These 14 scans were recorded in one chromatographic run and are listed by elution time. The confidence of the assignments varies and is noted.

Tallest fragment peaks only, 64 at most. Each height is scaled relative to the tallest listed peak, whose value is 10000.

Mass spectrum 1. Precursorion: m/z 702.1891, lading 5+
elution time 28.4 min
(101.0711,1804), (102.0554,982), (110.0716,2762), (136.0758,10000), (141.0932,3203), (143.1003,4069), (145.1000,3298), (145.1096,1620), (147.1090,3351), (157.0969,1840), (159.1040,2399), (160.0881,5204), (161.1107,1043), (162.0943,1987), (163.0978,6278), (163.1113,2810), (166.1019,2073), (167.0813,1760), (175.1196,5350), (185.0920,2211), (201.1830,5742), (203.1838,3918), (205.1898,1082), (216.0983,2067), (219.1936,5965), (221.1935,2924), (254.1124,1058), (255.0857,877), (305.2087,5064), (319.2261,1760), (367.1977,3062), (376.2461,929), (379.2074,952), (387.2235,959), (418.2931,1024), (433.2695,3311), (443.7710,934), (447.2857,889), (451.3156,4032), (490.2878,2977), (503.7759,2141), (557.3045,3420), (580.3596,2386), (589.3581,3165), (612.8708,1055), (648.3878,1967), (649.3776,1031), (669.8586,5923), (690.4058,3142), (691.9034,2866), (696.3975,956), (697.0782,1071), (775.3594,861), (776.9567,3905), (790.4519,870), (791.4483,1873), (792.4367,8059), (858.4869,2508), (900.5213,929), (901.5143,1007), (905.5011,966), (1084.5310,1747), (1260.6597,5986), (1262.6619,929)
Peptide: (+304.21)-QGVTTNTQSPSVTLAYGISAK(+304.21)PDEK(+304.21) picked at isotope +2, 0.80 or (+304.21)-QGVTTNTQ(+0.98)SPSVTLAYGISAK(+304.21)PDEK(+304.21) picked at isotope +1, 0.20
The 1 Da shift has two readings: isotope or deamidation.
Marked peaks, assuming the first: 101.0711: immonium Q; 102.0554: immonium E; 136.0758: immonium Y; 305.2087: tag ion; 433.2695: b(1); 451.3156: y(1); 490.2878: b(2); 580.3596: y(2); 589.3581: b(3); 612.8708: y(5)^2; 648.3878: y(6)^2; 690.4058: b(4); 691.9034: y(7)^2; 776.9567: y(9)^2; 791.4483: b(5); 792.4367: y(4); 858.4869: y(10)^2; 905.5011: b(6)

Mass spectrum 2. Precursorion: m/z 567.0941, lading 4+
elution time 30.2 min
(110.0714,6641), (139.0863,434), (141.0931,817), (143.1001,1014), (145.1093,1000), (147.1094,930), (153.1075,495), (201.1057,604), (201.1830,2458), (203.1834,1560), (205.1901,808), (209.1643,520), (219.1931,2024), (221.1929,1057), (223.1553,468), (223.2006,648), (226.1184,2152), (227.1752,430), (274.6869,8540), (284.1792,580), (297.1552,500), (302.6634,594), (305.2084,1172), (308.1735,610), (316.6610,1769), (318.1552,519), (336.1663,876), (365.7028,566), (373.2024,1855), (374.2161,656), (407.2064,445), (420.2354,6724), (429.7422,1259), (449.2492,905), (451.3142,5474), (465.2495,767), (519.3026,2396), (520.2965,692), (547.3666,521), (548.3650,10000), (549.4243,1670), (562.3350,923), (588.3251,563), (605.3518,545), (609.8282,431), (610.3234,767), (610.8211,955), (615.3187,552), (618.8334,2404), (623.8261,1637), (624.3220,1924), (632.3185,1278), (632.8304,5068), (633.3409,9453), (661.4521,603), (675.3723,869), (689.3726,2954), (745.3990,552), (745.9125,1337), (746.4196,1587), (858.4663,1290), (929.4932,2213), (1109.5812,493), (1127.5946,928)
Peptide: (+304.21)-DVNPQAPTHILIIPK(+304.21) picked at isotope +1, 0.99
Marked peaks: 110.0714: immonium H; 226.1184: internal-PQ; 227.1752: internal-IL; 274.6869: y(2)^2; 297.1552: internal-PQA; 305.2084: tag ion; 318.1552: internal-PTH-18; 336.1663: internal-PTH; 420.2354: b(1); 449.2492: internal-PTHI; 451.3142: y(1); 519.3026: b(2); 548.3650: y(2); 562.3350: parent-18^4; 605.3518: a(3); 623.8261: b(9)-18^2; 624.3220: b(9)-17^2; 632.8304: b(9)^2; 633.3409: b(3); 661.4521: y(3); 689.3726: b(10)^2; 745.9125: b(11)^2; 746.4196: b(11)^2 13C; 858.4663: b(5); 929.4932: b(6); 1109.5812: b(8)-18; 1127.5946: b(8)

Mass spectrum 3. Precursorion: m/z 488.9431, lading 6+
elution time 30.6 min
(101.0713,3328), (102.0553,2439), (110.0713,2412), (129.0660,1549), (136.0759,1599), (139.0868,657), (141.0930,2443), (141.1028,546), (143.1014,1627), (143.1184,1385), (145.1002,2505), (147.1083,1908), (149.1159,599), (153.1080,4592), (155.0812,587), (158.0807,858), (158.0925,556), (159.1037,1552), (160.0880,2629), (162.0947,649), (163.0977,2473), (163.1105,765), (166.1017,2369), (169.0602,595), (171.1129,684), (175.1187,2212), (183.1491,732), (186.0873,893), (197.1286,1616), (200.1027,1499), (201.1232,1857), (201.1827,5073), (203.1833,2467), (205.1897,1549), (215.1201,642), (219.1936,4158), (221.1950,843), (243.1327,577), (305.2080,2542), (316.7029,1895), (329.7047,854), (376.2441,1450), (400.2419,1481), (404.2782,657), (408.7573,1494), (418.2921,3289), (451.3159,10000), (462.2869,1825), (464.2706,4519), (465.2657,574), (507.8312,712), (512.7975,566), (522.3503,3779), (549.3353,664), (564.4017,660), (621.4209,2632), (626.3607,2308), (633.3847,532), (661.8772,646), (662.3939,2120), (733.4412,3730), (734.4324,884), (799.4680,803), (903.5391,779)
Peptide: (+304.21)-IMIHQPLGGAQGQATDIEIQAK(+304.21) picked at isotope +1, 0.85
Marked peaks: 101.0713: immonium Q; 102.0553: immonium E; 110.0713: immonium H; 186.0873: internal-GGA; 400.2419: b(4)^2; 418.2921: b(1); 451.3159: y(1); 464.2706: b(5)^2; 512.7975: b(6)^2; 522.3503: y(2); 549.3353: b(2); 626.3607: b(9)^2; 633.3847: y(3)-17; 661.8772: b(10)^2; 799.4680: b(4)

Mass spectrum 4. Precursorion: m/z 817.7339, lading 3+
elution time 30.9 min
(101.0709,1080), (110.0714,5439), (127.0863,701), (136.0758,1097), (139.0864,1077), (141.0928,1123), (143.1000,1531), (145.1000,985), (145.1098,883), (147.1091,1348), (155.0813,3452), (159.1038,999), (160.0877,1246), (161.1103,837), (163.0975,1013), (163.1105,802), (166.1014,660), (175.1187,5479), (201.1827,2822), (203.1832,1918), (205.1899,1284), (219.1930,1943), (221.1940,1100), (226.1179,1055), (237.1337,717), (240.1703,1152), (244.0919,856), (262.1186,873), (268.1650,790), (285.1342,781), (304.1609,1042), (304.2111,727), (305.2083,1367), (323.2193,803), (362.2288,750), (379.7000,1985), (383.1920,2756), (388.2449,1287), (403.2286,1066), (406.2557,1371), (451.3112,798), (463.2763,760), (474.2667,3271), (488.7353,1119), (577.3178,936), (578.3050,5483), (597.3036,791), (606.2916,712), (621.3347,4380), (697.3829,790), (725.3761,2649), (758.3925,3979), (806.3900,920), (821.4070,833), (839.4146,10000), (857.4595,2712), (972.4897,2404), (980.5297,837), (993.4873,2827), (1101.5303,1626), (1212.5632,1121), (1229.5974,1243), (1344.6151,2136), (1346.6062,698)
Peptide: (+304.21)-TGN(+0.98)FNPGIDQEDVHFAVER picked at isotope +1, 0.90
Marked peaks: 101.0709: immonium Q; 110.0714: immonium H; 127.0863: internal-PG-28; 155.0813: internal-PG; 175.1187: y(1); 237.1337: internal-VH; 244.0919: internal-DQ; 262.1186: internal-FN; 268.1650: internal-PGI; 285.1342: internal-HF; 304.1609: y(2); 379.7000: y(6)^2; 383.1920: internal-PGID; 403.2286: y(3); 406.2557: b(1); 463.2763: b(2); 474.2667: y(4); 578.3050: b(3); 606.2916: y(10)-18^2; 621.3347: y(5); 697.3829: a(4); 725.3761: b(4); 758.3925: y(6); 806.3900: y(14)^2; 821.4070: b(5)-18; 839.4146: b(5); 857.4595: y(7); 972.4897: y(8); 993.4873: b(7); 1101.5303: y(9); 1212.5632: y(10)-17; 1229.5974: y(10); 1344.6151: y(11)

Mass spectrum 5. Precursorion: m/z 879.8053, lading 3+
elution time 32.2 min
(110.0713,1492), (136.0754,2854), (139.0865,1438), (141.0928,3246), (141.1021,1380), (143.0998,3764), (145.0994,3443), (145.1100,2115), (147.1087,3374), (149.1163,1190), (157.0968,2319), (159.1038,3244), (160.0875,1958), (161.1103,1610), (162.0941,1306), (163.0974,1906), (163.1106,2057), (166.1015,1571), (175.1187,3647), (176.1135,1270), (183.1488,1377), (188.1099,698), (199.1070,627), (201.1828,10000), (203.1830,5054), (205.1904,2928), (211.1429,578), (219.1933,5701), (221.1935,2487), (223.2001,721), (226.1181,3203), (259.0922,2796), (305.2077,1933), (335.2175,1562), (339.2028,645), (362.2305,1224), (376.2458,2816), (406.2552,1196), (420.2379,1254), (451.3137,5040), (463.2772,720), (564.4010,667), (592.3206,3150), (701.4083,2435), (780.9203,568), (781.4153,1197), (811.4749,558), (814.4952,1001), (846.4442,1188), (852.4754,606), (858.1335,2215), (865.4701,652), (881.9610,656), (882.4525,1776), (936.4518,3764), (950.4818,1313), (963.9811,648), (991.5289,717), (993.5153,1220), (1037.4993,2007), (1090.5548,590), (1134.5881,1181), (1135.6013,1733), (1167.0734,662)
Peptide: (+304.21)-TGEPFDRPVTVGMAYM(+15.99)LK(+304.21) picked at isotope +1, 0.80
Marked peaks: 136.0754: immonium Y; 406.2552: b(1); 451.3137: y(1); 463.2772: b(2); 564.4010: y(2); 592.3206: b(3); 780.9203: b(12)^2; 781.4153: b(12)^2 13C; 846.4442: b(13)^2; 858.1335: parent-64^3; 881.9610: b(14)^2; 1090.5548: b(7)-17

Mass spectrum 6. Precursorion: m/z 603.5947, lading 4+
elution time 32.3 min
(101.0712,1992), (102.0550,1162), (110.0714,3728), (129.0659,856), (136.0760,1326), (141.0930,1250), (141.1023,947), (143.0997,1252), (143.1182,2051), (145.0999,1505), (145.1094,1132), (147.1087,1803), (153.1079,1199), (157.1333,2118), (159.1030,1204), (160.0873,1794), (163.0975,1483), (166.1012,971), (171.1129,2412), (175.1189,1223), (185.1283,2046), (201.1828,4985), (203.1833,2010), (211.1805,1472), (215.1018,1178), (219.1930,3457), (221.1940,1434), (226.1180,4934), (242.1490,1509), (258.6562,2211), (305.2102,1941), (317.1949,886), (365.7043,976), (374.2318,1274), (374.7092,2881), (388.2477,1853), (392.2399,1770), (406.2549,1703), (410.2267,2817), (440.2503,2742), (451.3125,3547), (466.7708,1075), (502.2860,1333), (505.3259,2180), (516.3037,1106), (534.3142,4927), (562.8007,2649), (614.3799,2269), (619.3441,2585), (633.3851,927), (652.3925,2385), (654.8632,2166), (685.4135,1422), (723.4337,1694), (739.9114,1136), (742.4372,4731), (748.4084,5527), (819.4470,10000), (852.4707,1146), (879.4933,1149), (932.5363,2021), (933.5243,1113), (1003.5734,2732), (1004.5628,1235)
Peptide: (+304.21)-TQVDALAVAIGTSHGAYK(+304.21) picked at isotope +1, 0.99
Marked peaks: 101.0712: immonium Q; 110.0714: immonium H; 129.0659: internal-GA; 136.0760: immonium Y; 143.1182: internal-AV-28; 157.1333: internal-AL-28; 171.1129: internal-AV; 185.1283: internal-AL; 215.1018: internal-VD; 242.1490: internal-AVA; 305.2102: tag ion; 406.2549: b(1); 440.2503: y(5)^2; 451.3125: y(1); 516.3037: b(2)-18; 534.3142: b(2); 562.8007: y(8)^2; 614.3799: y(2); 619.3441: y(9)^2; 633.3851: b(3); 654.8632: y(10)^2; 685.4135: y(3); 739.9114: y(12)^2; 742.4372: y(4); 748.4084: b(4); 819.4470: b(5); 879.4933: y(5); 932.5363: b(6); 1003.5734: b(7)

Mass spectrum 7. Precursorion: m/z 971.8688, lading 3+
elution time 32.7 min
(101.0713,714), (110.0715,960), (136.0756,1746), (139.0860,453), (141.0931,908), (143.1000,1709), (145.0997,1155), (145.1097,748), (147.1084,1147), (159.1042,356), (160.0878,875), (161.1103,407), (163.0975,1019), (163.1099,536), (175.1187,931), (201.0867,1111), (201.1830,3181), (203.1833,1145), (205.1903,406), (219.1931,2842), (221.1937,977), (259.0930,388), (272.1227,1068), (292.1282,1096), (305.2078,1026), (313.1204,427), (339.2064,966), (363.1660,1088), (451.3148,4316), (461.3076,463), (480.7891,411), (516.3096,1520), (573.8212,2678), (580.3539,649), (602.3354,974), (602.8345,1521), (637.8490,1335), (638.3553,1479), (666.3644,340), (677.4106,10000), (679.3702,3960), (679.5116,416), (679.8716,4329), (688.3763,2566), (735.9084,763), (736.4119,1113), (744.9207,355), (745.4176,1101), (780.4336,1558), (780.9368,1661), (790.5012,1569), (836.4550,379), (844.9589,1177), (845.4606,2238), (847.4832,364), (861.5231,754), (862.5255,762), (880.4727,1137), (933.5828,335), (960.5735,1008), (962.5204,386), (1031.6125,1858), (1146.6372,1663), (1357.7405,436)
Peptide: (+304.21)-RVEASIAN(+0.98)GATIAEAYQAIPEK(+304.21) picked at isotope +2, 0.90
Marked peaks: 101.0713: immonium Q; 136.0756: immonium Y; 201.0867: internal-EA; 272.1227: internal-AEA; 292.1282: internal-YQ; 339.2064: y(3)^2; 363.1660: internal-AYQ; 451.3148: y(1); 461.3076: b(1); 480.7891: b(6)^2; 516.3096: b(7)^2; 573.8212: b(8)^2; 580.3539: y(2); 602.3354: b(9)^2; 602.8345: b(9)^2 13C; 637.8490: b(10)^2; 638.3553: b(10)^2 13C; 677.4106: y(3); 679.3702: b(11)-18^2; 679.8716: b(11)-17^2; 688.3763: b(11)^2; 735.9084: b(12)-18^2; 736.4119: b(12)-17^2; 744.9207: b(12)^2; 745.4176: b(12)^2 13C; 780.4336: b(13)^2; 780.9368: b(13)^2 13C; 790.5012: y(4); 836.4550: b(14)-17^2; 844.9589: b(14)^2; 845.4606: b(14)^2 13C; 847.4832: b(5); 861.5231: y(5); 862.5255: y(5) 13C; 880.4727: b(15)^2; 960.5735: b(6); 1031.6125: b(7); 1146.6372: b(8); 1357.7405: b(11)-18

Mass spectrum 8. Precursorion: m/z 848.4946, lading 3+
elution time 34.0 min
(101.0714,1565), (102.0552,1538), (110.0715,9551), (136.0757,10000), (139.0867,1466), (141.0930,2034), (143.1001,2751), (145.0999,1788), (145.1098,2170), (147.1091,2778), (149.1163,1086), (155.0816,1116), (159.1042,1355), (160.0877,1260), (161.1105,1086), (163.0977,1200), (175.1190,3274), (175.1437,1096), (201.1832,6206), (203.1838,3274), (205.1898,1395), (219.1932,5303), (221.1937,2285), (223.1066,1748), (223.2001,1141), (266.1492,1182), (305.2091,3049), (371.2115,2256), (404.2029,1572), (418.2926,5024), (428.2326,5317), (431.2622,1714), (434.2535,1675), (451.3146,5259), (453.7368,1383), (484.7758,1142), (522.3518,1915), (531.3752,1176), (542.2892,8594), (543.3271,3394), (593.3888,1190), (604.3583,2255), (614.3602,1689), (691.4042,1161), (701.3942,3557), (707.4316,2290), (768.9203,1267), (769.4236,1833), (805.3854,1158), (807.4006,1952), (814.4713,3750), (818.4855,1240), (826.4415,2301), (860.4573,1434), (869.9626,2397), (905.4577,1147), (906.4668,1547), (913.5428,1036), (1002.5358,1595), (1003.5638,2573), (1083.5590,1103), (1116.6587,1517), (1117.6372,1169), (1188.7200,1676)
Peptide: (+304.21)-ILATN(+0.98)GQIHTPLSQALQK(+304.21) picked at isotope +1, 0.30
Marked peaks: 101.0714: immonium Q; 110.0715: immonium H; 305.2091: tag ion; 418.2926: b(1); 451.3146: y(1); 531.3752: b(2); 818.4855: b(5); 1003.5638: b(7); 1188.7200: y(8)

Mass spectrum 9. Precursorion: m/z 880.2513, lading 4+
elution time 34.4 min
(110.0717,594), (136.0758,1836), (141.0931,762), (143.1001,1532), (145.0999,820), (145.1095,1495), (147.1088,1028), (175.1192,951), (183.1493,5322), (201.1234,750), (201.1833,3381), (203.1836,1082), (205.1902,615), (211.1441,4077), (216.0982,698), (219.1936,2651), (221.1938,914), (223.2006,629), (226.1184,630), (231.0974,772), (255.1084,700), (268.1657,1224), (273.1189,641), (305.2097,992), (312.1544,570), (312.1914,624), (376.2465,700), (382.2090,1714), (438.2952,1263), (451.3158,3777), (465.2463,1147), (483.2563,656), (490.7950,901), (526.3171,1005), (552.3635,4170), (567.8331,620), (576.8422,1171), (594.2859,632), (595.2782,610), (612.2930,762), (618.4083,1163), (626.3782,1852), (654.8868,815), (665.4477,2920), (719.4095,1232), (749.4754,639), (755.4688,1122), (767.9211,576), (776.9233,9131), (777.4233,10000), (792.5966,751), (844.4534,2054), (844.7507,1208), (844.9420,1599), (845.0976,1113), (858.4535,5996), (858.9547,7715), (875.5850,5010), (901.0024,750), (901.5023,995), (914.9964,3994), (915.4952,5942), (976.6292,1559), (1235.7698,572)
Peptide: (+304.21)-AK(+304.21)GGETVGEDYLPLGNTEVTPIITK(+304.21) picked at isotope +3, 0.95 or (+304.21)-AK(+304.21)GGETVGEDYLPLGN(+0.98)TEVTPIITK(+304.21) picked at isotope +2, 0.05
The 1 Da shift has two readings: isotope or deamidation.
Marked peaks, assuming the first: 136.0758: immonium Y; 255.1084: internal-GNT-18; 268.1657: internal-PLG; 273.1189: internal-GNT; 305.2097: tag ion; 312.1914: internal-TPI; 376.2465: b(1); 382.2090: internal-PLGN; 438.2952: y(5)^2; 451.3158: y(1); 483.2563: internal-PLGNT; 526.3171: b(5)^2; 552.3635: y(2); 567.8331: b(6)-18^2; 576.8422: b(6)^2; 612.2930: internal-PLGNTE; 626.3782: b(7)^2; 654.8868: b(8)^2; 665.4477: y(3); 719.4095: b(9)^2; 767.9211: b(10)-18^2; 776.9233: b(10)^2; 777.4233: b(10)^2 13C; 858.4535: b(11)^2; 858.9547: b(11)^2 13C; 875.5850: y(5); 914.9964: b(12)^2; 915.4952: b(12)^2 13C; 976.6292: y(6)

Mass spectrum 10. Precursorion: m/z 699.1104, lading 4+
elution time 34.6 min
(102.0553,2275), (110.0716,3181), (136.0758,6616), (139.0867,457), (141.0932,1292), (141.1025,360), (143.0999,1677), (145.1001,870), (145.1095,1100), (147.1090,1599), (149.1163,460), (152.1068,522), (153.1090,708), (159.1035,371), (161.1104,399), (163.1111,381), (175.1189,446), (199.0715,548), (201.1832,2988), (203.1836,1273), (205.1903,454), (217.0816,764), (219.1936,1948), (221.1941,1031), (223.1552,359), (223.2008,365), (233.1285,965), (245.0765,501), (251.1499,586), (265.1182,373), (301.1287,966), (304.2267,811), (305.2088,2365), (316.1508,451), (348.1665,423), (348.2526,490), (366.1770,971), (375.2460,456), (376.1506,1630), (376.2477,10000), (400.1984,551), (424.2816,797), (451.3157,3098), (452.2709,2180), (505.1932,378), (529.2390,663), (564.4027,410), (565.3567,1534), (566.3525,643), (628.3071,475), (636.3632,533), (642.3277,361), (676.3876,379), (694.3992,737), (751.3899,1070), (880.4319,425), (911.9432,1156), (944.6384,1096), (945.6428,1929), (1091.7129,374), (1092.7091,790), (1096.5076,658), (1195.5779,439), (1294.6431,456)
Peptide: (+304.21)-APYDESEVVYHLDLYENK(+304.21) picked at isotope +1, 0.99
Marked peaks: 102.0553: immonium E; 110.0716: immonium H; 136.0758: immonium Y; 199.0715: internal-ES-18; 217.0816: internal-ES; 223.1552: internal-HL-28; 245.0765: internal-DE; 251.1499: internal-HL; 301.1287: internal-YH; 305.2088: tag ion; 316.1508: internal-SEV; 348.2526: a(1); 366.1770: internal-HLD; 376.1506: internal-PYD; 376.2477: b(1); 400.1984: internal-VYH; 451.3157: y(1); 505.1932: internal-PYDE; 529.2390: internal-YHLD; 565.3567: y(2); 636.3632: b(3); 676.3876: y(3)-18; 694.3992: y(3); 751.3899: b(4); 880.4319: b(5); 911.9432: b(13)^2; 1096.5076: b(7); 1195.5779: b(8); 1294.6431: b(9)

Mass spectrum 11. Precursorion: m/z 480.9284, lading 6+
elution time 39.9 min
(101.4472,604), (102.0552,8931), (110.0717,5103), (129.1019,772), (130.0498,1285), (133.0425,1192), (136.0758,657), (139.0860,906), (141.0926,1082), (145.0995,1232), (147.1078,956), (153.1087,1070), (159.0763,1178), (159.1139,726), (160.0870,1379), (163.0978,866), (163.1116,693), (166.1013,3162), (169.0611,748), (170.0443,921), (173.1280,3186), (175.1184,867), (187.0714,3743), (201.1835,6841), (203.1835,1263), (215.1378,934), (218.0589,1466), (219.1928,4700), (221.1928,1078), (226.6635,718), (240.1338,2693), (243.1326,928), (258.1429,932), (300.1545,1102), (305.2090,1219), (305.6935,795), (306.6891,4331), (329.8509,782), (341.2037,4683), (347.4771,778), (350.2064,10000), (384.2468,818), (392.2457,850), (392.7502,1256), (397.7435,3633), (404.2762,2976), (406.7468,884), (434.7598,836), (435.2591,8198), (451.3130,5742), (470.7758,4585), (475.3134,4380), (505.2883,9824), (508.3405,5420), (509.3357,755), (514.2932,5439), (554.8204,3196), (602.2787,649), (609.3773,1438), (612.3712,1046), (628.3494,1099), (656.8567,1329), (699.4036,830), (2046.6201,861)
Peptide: (+304.21)-VAHSIGASVEGELGC(+57.02)LGSLETGK(+304.21) picked at isotope +1, 0.99
Marked peaks: 102.0552: immonium E; 110.0717: immonium H; 133.0425: immonium C(cam); 159.0763: internal-AS; 169.0611: internal-EG-18; 187.0714: internal-EG; 215.1378: internal-EL-28; 218.0589: internal-GC(+57.02); 240.1338: internal-SIG-18; 243.1326: internal-EL; 258.1429: internal-SIG; 300.1545: internal-GEL; 305.2090: tag ion; 306.6891: b(3)^2; 341.2037: b(4)-18^2; 350.2064: b(4)^2; 397.7435: b(5)-18^2; 404.2762: b(1); 406.7468: b(5)^2; 435.2591: b(6)^2; 451.3130: y(1); 470.7758: b(7)^2; 475.3134: b(2); 505.2883: b(8)-18^2; 508.3405: y(2); 514.2932: b(8)^2; 554.8204: y(8)^2; 609.3773: y(3); 612.3712: b(3); 628.3494: b(10)^2; 656.8567: b(11)^2; 699.4036: b(4)

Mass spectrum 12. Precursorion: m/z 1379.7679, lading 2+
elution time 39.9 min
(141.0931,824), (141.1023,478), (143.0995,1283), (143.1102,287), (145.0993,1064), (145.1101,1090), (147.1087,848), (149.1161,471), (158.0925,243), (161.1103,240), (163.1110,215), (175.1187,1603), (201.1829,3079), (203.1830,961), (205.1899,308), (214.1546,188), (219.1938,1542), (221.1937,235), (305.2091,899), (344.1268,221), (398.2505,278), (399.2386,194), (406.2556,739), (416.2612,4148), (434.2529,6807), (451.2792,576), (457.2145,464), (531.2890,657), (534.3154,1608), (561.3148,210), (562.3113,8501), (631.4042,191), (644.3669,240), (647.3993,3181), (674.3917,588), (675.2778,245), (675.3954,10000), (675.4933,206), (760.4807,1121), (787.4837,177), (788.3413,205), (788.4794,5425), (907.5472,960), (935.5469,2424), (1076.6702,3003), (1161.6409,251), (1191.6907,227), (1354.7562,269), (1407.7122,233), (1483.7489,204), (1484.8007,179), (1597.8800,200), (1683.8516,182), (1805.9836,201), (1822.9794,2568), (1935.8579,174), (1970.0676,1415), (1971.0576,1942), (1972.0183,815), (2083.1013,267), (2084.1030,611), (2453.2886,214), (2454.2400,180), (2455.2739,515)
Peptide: (+304.21)-EQLIFPEIEYDK(+304.21)IDQIR picked at isotope +1, 0.99
Marked peaks: 158.0925: y(1)-17; 175.1187: y(1); 305.2091: tag ion; 398.2505: y(3)-18; 399.2386: y(3)-17; 406.2556: a(1); 416.2612: y(3); 434.2529: b(1); 531.2890: y(4); 534.3154: a(2); 562.3113: b(2); 644.3669: y(5); 647.3993: a(3); 675.3954: b(3); 760.4807: a(4); 788.4794: b(4); 907.5472: a(5); 935.5469: b(5); 1076.6702: y(6); 1161.6409: b(7); 1191.6907: y(7); 1354.7562: y(8); 1822.9794: y(12); 2453.2886: b(15)-17

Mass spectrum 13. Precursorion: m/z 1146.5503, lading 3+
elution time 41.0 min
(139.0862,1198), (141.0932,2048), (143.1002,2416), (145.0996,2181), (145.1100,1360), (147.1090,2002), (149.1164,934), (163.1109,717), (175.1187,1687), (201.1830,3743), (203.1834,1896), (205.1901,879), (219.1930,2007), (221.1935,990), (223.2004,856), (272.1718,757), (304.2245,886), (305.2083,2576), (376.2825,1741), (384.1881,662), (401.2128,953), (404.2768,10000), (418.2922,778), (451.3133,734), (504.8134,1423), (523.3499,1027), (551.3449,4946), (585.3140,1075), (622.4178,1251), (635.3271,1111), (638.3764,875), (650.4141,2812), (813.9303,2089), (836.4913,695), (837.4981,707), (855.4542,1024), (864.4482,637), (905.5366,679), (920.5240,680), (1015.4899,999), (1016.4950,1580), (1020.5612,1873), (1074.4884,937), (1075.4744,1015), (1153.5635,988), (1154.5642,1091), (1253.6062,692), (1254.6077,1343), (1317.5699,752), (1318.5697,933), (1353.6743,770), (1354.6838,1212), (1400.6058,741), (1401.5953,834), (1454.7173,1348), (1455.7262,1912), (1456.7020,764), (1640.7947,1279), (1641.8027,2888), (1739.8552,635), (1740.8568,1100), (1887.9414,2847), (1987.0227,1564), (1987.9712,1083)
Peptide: (+304.21)-VGK(+304.21)DC(+57.02)TIEDTMLM(+15.99)GADFYESFPER picked at isotope +2, 0.60 or (+304.21)-VGK(+304.21)DC(+57.02)TIEDTM(+15.99)LMGADFYESFPER picked at isotope +2, 0.30
The site of the modification is ambiguous.
Marked peaks, assuming the first: 175.1187: y(1); 376.2825: a(1); 384.1881: y(3)-17; 401.2128: y(3); 404.2768: b(1); 504.8134: b(4)^2; 813.9303: b(9)^2; 855.4542: b(10)-18^2; 864.4482: b(10)^2; 1074.4884: y(8); 1075.4744: y(18)-17^2; 1317.5699: y(11); 1318.5697: y(11) 13C; 1400.6058: y(12)-64

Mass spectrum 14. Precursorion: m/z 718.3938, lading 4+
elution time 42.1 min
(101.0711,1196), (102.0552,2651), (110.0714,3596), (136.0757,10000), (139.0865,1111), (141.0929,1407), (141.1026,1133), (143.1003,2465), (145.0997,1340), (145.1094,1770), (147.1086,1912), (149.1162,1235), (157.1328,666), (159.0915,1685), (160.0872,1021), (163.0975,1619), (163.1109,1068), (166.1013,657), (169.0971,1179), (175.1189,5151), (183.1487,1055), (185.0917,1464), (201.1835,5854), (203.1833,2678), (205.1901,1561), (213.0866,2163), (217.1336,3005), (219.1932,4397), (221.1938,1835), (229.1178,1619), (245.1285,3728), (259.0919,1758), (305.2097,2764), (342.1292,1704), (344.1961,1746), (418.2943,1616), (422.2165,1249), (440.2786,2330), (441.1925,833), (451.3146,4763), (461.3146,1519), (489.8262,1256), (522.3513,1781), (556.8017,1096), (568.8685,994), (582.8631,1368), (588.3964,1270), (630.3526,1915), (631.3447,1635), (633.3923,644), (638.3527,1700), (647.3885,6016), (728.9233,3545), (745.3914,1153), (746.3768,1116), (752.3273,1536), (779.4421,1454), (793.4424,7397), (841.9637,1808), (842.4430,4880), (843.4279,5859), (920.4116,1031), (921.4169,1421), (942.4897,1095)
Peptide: (+304.21)-K(+304.21)ALGWEYEPFVVPDEVLN(+0.98)R, 0.95
Marked peaks: 102.0552: immonium E; 136.0757: immonium Y; 159.0915: immonium W; 175.1189: y(1); 305.2097: tag ion; 342.1292: internal-PDE; 344.1961: internal-PFV; 422.2165: y(7)^2; 461.3146: b(3)^2; 489.8262: b(4)^2; 582.8631: b(5)^2; 631.3447: y(5); 647.3885: b(6)^2; 728.9233: b(7)^2; 746.3768: y(6); 793.4424: b(8)^2; 841.9637: b(9)^2; 843.4279: y(7); 942.4897: y(8)

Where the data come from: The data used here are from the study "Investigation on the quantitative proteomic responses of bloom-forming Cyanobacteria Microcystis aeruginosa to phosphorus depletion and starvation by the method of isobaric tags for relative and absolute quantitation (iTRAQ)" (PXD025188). The sample was prepared from Microcystis aeruginosa. Recorded for this sample: strain: FACHB-905; material: cells; medium: BG-11 with varied phosphorus; time: 7 days; mixed conditions: phosphorus 5.4 mg/L (2 replicates), 0.054 mg/L (3 replicates), 0 mg/L (3 replicates); fraction: SCX fraction 10. The digest was prepared with trypsin. Recorded with HCD fragmentation (instrument: Q Exactive HF).